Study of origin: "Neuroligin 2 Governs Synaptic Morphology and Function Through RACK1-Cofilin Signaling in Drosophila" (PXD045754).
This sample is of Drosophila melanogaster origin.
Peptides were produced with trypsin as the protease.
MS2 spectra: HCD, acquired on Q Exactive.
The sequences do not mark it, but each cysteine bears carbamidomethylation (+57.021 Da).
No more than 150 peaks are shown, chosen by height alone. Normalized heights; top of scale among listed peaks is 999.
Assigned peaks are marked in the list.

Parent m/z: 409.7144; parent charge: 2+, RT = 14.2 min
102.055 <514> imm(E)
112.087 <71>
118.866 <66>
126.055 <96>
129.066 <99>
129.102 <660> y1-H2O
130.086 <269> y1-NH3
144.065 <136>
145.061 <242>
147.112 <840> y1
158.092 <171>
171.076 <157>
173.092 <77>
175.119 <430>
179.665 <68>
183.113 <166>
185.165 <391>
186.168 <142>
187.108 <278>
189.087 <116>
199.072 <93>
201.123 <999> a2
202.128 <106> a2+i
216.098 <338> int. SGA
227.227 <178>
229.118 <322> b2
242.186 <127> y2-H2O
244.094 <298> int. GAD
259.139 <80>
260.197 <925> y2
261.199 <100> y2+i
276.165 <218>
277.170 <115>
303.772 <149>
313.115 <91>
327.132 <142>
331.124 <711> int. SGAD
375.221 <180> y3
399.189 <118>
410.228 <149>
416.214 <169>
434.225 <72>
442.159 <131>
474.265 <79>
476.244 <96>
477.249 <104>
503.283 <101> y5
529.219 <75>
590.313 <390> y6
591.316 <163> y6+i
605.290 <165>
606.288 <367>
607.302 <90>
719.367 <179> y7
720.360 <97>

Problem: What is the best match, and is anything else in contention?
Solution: VESGADLK
Assignment confidence: 0.99

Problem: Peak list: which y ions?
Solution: y1, y2, y3, y5, y6 and y7.

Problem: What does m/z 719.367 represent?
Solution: That's y7 at m/z 719.367, in other words the last 7 residues (ESGADLK), charge 1+.

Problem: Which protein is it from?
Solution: Glycogen [starch] synthase (Glys, Q9VFC8), residues 28 to 35.

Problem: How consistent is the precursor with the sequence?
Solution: theoretical_mz=409.7164; error=-4.8 ppm.